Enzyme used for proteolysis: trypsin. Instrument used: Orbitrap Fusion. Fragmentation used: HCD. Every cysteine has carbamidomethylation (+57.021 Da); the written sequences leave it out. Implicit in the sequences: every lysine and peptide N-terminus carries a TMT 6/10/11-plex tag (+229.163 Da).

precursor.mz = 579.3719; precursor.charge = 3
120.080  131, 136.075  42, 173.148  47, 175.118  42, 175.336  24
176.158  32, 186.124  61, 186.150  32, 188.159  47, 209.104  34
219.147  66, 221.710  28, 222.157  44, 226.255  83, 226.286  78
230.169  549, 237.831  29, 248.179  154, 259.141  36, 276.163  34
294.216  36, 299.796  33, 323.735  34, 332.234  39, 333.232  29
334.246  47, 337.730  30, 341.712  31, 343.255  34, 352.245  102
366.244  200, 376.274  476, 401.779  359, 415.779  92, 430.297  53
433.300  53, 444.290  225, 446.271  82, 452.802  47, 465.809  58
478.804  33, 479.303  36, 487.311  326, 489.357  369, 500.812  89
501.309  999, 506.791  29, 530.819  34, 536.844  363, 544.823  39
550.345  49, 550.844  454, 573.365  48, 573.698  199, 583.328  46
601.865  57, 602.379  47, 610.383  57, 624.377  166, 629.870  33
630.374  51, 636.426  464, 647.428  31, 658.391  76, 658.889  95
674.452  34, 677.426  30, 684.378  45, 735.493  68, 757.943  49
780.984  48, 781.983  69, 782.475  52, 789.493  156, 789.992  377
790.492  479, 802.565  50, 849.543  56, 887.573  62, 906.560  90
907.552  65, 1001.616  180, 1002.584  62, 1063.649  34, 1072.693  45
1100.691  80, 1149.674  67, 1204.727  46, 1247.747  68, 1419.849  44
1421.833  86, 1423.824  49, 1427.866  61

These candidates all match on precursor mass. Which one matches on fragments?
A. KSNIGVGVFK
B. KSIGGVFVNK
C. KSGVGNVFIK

Answer C: KSGVGNVFIK.

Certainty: confident, 99%
Labelled peaks: 120.080: imm. F, 230.169: cleaved tag, 294.216: b1^2+, 337.730: b2^2+, 366.244: b3^2+, 376.274: y1, 415.779: b4^2+, 444.290: b5^2+, 489.357: y2, 501.309: b6^2+, 550.844: b7^2+, 573.365: precursor-18^3+, 573.698: precursor-17^3+, 624.377: b8^2+, 636.426: y3, 674.452: b2, 735.493: y4, 849.543: y5, 887.573: b5, 906.560: y6, 1001.616: b6, 1100.691: b7, 1149.674: y9, 1247.747: b8